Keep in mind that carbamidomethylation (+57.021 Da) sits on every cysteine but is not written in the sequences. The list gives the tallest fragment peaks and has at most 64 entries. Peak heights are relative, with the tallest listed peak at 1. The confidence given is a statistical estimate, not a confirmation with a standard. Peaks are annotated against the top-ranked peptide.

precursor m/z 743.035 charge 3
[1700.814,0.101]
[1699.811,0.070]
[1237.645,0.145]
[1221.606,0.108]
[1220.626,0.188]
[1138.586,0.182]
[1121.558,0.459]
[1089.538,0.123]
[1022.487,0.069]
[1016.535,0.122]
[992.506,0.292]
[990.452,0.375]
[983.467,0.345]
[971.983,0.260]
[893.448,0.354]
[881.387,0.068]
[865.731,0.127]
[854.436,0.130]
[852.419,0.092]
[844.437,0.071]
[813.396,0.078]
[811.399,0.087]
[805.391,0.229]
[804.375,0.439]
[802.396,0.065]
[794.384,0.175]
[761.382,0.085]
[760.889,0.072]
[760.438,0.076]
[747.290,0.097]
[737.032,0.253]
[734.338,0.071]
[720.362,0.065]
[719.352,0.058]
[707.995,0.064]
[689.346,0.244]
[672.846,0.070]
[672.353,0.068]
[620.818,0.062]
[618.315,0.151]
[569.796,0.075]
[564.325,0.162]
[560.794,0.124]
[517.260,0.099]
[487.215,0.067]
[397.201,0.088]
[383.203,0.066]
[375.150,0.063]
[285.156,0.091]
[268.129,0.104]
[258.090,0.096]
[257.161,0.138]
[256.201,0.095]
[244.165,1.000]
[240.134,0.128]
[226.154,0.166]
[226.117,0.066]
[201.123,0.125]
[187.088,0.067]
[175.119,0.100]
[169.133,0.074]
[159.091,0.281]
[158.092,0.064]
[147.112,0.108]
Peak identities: no assignments
Likeliest peptide: unassigned

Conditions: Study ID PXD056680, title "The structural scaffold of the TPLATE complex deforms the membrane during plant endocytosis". The sample was taken from Arabidopsis thaliana. Digestion enzyme: trypsin.